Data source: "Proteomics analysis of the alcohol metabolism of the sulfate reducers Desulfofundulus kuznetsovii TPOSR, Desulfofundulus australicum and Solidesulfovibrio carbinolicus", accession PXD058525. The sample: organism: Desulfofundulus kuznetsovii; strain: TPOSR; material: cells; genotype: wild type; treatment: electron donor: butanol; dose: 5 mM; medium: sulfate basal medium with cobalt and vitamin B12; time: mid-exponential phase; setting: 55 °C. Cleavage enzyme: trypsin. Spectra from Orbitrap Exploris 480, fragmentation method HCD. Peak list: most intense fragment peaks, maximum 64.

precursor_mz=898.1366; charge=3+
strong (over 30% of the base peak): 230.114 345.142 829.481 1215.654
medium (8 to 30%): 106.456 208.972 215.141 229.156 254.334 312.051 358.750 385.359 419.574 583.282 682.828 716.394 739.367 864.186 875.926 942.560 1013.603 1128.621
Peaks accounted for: 716.394 is y6; 829.481 is y7; 942.560 is y8; 1013.603 is y9; 1128.621 is y10; 1215.654 is y11; 682.828 is b13++; 739.367 is b14++; 875.926 is b17++
Top candidate: SVTEGHPDKVADQISDAILDEIIAR (90%)
Modifications: none
Calculated monoisotopic mass: 2691.3715 Da
Precursor error: +6.1 ppm
Intensity explained: 41%
Bonds covered: 7 of 24
Source protein: S-adenosylmethionine synthase (metK, A0A1M6I210)